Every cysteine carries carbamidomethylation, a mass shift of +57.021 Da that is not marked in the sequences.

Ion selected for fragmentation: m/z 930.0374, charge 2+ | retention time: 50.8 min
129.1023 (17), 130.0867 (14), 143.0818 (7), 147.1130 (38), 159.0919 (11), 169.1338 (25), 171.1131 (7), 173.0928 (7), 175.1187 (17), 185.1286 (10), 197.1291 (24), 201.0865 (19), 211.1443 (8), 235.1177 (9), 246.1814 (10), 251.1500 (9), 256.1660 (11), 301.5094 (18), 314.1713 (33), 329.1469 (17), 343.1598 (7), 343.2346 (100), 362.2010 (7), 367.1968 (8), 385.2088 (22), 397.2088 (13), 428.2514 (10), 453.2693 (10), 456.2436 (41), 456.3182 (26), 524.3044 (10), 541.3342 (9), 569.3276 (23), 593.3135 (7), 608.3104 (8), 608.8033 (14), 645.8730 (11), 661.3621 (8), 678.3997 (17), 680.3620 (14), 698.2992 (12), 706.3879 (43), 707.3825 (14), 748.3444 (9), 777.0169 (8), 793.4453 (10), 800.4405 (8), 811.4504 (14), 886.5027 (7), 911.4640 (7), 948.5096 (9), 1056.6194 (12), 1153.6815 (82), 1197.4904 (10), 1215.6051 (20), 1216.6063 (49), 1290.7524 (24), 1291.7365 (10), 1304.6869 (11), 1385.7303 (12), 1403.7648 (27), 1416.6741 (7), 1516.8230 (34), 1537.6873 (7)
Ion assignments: y1+ +K 147.1130 | y2+ +V 246.1814 | y3+ +P 343.2346 | y4+ +L 456.3182 | y11+ 1153.6815 | y12+ +H 1290.7524 | y12++ 645.8730 | b2+ +AE 201.0865 | b3+ +L 314.1713 | b4+ +A 385.2088 | b5+ +A 456.2436 | b6+ +L 569.3276 | b7+ +H 706.3879 | b13+ 1304.6869 | b14+ +V 1403.7648 | b15+ +L 1516.8230 | y1-H2O+ 129.1023 | y1-NH3+ 130.0867 | b4-H2O+ 367.1968 | b12-H2O++ 593.3135 | b14-H2O+ 1385.7303 | a2+ 173.0928 | a5+ 428.2514 | a6+ 541.3342 | internal-AA 143.0818 | internal-PV-CO 169.1338 | internal-GI 171.1131 | internal-LA 185.1286 | internal-PV 197.1291 | internal-LP 211.1443 | internal-HP 235.1177 | internal-LH 251.1500 | internal-LAA 256.1660 | internal-PGIE 397.2088
Candidates:
- AELAALHPGIETTVLPVK	99%
PTMs: none
Elemental formula: C85H143N21O25
Monoisotopic mass: 1858.0564 Da
Mass error: +2.1 ppm
Explained intensity: 67%
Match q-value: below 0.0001
Neutral mass: 1858.060 Da
Residues whose order the peaks leave open: A1-E2, P8-T13

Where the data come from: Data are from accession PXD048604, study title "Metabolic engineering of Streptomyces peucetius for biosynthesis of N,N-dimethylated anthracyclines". Sample species: Streptomyces peucetius subsp. caesius. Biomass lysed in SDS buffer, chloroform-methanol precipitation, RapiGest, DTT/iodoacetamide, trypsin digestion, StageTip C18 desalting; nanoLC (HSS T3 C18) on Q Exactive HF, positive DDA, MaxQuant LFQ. Digestion of the proteins employed trypsin. Note that the data were acquired on Q Exactive HF with HCD fragmentation.